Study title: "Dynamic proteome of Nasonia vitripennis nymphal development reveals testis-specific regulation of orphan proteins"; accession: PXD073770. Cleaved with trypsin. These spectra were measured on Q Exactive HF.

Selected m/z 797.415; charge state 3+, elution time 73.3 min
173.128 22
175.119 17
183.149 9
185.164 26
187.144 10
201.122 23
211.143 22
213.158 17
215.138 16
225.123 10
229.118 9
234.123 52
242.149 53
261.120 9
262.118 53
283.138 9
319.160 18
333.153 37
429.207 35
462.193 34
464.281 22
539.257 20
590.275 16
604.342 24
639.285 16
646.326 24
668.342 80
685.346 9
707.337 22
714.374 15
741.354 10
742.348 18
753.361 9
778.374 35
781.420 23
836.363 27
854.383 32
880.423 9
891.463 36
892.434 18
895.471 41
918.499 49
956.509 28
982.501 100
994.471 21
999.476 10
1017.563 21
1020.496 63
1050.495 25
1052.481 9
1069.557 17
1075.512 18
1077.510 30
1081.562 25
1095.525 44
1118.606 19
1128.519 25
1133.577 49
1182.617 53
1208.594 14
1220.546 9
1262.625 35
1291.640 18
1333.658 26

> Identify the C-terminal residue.
K, lysine.

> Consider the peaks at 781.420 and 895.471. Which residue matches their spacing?
The separation is 114.051, consistent with asparagine (N) at residue mass 114.043.

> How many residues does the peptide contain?
It has 22 residues.

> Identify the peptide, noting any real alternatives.
  LQPHEFQGGTITVSNLGM[Oxidation]FGIK - good

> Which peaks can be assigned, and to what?
982.50: y9, 668.34: y6, 1182.62: y11, 242.15: b2, 918.50: y9-CH4SO, 1095.53: b10, 895.47: y8, 1077.51: b10-H2O, 1081.56: y10, 646.33: b12-H2O^2, 604.34: y6-CH4SO, 781.42: y7, 464.28: y4, 994.47: b9, 1017.56: y10-CH4SO, 539.26: b10-H2O^2, 1291.64: b12-H2O, 639.29: internal PHEFQ, 1208.59: b11, 225.12: b2-NH3, 880.42: b7
Likely also present: NFAEIEIAM[Oxidation]AAVGDK [z=2] - 262.12: b2, 319.16: y3, 333.15: b3, 462.19: b4, 707.34: y7, 778.37: y8, 891.46: y9, 1020.50: y10, 1133.58: y11, 1262.63: y12, 1333.66: y13